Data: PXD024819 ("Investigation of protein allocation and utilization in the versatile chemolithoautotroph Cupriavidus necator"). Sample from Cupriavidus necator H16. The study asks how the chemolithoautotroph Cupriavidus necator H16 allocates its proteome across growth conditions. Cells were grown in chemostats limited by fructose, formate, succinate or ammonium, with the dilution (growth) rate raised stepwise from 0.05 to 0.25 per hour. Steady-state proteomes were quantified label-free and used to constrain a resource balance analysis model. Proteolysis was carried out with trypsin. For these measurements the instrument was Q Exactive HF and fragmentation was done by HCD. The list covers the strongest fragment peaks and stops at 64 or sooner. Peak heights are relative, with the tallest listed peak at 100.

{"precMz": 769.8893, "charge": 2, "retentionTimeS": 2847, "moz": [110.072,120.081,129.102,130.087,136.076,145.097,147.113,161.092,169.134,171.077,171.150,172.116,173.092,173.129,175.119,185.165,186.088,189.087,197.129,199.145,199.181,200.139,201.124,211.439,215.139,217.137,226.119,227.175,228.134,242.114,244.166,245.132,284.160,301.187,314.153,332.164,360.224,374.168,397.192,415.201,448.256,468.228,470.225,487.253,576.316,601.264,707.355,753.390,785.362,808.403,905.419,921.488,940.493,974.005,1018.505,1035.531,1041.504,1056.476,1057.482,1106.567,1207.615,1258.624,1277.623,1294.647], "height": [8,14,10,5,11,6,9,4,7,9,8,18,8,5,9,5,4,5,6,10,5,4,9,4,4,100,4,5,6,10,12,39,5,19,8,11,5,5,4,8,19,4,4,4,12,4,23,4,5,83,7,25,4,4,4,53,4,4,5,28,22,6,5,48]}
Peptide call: MLSTANITMQFGPK
Confidence in the match: near certain
Lower-ranked matches: nothing close
Molecular formula: C67H111N17O20S2
Theoretical neutral mass: 1537.7633 Da
Mass error: +0.5 ppm
Intensity explained: 79%
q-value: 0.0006
Species: Cupriavidus necator
Peaks accounted for: 217.137 (a2) | 808.403 (y7) | 1035.531 (y9) | 1294.647 (y12) | 245.132 (b2) | 1106.567 (y10) | 921.488 (y8) | 707.355 (y6) | 1207.615 (y11) | 448.256 (y4) | 301.187 (y3) | 120.081 (F immonium) | 576.316 (y5) | 244.166 (y2) | 332.164 (b3) | 129.102 (y1-18) | 147.113 (y1) | 201.124 (int LS) | 171.077 (int ST-18) | 173.092 (int TA) | 415.201 (b4-18) | 314.153 (b3-18) | 197.129 (int IT-18) | 228.134 (int NI) | 145.097 (int TA-28) | 173.129 (int LS-28) | 189.087 (int ST) | 374.168 (int STAN) | 284.160 (y3-17) | 130.087 (y1-17) | 1018.505 (y9-17) | 186.088 (int AN) | 200.139 (int NI-28) | 215.139 (int IT) | 601.264 (b6-17) | 161.092 (int ST-28)